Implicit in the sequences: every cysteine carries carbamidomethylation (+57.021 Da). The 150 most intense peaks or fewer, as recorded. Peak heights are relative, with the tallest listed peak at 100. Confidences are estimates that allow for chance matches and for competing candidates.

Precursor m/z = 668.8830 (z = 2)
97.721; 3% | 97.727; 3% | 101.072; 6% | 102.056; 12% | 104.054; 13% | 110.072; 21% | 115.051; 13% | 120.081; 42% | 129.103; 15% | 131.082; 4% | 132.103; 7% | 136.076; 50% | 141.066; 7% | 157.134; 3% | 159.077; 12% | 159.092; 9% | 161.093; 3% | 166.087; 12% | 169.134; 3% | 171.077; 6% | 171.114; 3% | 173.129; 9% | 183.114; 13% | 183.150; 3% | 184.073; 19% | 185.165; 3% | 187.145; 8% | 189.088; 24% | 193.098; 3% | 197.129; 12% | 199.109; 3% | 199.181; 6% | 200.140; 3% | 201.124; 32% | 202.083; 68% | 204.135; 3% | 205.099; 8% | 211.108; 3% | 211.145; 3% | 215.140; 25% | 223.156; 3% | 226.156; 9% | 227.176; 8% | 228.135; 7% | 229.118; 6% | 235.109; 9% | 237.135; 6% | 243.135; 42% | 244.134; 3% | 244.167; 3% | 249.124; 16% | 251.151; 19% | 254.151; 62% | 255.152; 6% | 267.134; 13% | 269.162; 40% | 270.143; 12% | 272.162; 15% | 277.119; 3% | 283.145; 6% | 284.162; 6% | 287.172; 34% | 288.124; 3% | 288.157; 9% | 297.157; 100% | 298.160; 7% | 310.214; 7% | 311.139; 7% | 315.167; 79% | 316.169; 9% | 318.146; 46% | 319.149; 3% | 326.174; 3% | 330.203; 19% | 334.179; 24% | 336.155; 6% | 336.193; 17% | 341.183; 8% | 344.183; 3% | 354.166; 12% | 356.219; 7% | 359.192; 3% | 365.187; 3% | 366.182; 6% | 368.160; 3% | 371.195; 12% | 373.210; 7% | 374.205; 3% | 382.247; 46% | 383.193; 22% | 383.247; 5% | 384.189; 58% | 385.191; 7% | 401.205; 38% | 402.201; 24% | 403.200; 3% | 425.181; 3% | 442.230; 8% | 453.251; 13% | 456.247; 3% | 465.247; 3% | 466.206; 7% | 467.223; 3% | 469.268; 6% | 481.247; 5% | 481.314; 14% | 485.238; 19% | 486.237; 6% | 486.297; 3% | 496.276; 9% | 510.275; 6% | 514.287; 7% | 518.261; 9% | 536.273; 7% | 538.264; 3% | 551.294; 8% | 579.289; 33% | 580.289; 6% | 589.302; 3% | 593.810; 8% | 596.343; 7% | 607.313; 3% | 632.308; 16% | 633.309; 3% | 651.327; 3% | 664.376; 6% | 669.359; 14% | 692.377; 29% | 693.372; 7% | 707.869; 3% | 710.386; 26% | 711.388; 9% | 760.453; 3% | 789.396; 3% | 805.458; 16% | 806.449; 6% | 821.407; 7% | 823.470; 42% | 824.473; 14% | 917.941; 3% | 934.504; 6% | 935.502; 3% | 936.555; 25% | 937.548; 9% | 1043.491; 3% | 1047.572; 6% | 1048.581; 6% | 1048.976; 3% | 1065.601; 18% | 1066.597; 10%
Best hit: GTIEIINDVHLI (0.95)
Modified residues: none
Elemental formula: C60H101N15O19
Intensity explained: 28%
Species: Nematostella vectensis
Measured neutral mass: 1335.751 Da
Specificity: one end was not made by the enzyme
Stretches of unproven order: G1-T2, H10-L11
Fragment annotation:
y(1): 132.103
y(3): 382.247
y(4): 481.314
y(5): 596.343
y(6): 710.386
y(7): 823.470
y(8): 936.555
y(9): 1065.601
b(2): 159.077
b(3): 272.162
b(4): 401.205
b(5): 514.287
y(2)-H2O: 227.176
y(6)-H2O: 692.377
y(7)-H2O: 805.458
y(7)-NH3: 806.449
b(2)-H2O: 141.066
b(3)-H2O: 254.151
b(4)-H2O: 383.193
b(5)-H2O: 496.276
a(2): 131.082
a(3): 244.167
a(4): 373.210
a(5): 486.297
int TIE-H2O: 326.174
int TIE: 344.183
int IEI: 356.219
int INDV: 442.230
int IIND: 456.247
int DVHL: 465.247
int NDVH: 466.206
imm. E: 102.056
imm. H: 110.072
b(3)-H2O iso1: 255.152
y(3) iso1: 383.247
y(6) iso1: 711.388
y(7) iso1: 824.473
y(9) iso1: 1066.597

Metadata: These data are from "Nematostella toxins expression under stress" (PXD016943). Derived from Nematostella vectensis. Sample details: material: whole polyps (3 females pooled); strain: North Carolina population; treatment: control (20 °C, normal conditions). Cleavage enzyme: trypsin. Acquired on Q Exactive with HCD.